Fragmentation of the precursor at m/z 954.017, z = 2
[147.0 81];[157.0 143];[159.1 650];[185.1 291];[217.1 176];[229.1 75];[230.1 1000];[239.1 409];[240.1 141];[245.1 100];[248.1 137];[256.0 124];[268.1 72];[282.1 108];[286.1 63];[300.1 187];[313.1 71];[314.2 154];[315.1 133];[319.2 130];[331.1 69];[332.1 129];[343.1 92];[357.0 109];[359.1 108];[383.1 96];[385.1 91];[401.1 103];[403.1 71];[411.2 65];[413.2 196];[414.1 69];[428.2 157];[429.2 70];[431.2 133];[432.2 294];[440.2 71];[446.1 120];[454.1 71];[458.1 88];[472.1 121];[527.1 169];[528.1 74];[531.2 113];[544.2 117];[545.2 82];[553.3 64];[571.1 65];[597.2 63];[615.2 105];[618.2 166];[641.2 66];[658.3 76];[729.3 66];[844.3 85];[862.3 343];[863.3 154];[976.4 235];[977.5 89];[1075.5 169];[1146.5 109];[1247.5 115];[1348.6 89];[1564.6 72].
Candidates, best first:
1. TGAIN[Deamidated]TTTAVNPFSVLATK | 99%
Modifications: deamidation on N5
Chemical formula: C84H139N21O29
Calculated monoisotopic mass: 1906.0048 Da
Cleavages seen: 16 of 18
Protein match: Putative major head protein (ORF122, F1D1E5)
Observed mass: 1906.019 Da
Peak annotations:
[147.0 81] <y1>;[157.0 143] <?>;[159.1 650] <b2>;[185.1 291] <?>;[217.1 176] <?>;[229.1 75] <?>;[230.1 1000] <b3>;[239.1 409] <?>;[240.1 141] <?>;[245.1 100] <?>;[248.1 137] <y2>;[256.0 124] <?>;[268.1 72] <?>;[282.1 108] <?>;[286.1 63] <?>;[300.1 187] <?>;[313.1 71] <?>;[314.2 154] <?>;[315.1 133] <?>;[319.2 130] <y3>;[331.1 69] <?>;[332.1 129] <?>;[343.1 92] <b4>;[357.0 109] <?>;[359.1 108] <?>;[383.1 96] <?>;[385.1 91] <?>;[401.1 103] <?>;[403.1 71] <?>;[411.2 65] <?>;[413.2 196] <?>;[414.1 69] <?>;[428.2 157] <?>;[429.2 70] <?>;[431.2 133] <?>;[432.2 294] <y4>;[440.2 71] <b5-H2O>;[446.1 120] <?>;[454.1 71] <?>;[458.1 88] <b5>;[472.1 121] <?>;[527.1 169] <?>;[528.1 74] <?>;[531.2 113] <y5>;[544.2 117] <?>;[545.2 82] <?>;[553.3 64] <?>;[571.1 65] <?>;[597.2 63] <?>;[615.2 105] <?>;[618.2 166] <y6>;[641.2 66] <?>;[658.3 76] <?>;[729.3 66] <?>;[844.3 85] <?>;[862.3 343] <y8>;[863.3 154] <y8 M+1>;[976.4 235] <y9>;[977.5 89] <y9 M+1>;[1075.5 169] <y10>;[1146.5 109] <y11>;[1247.5 115] <y12>;[1348.6 89] <y13>;[1564.6 72] <y15>.

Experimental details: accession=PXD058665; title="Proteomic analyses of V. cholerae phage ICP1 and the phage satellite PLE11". Species listed for the study: Vibrio cholerae O1 biovar El Tor str. N16961 and Vibrio phage ICP1_2006_E. Conditions of this sample: strain: ICP1_2006_Dha_E deltaCRISPR deltacas2-3; material: purified ICP1 virions; genotype: PLE-negative host; treatment: infection with ICP1_2006_Dha_E deltaCRISPR deltacas2-3 at MOI 2.5. The protein sample was treated with trypsin for digestion. The instrument in this experiment was Orbitrap Fusion Lumos; ions were fragmented by HCD. Low-resolution MS/MS; allow 0.5 m/z on fragment masses.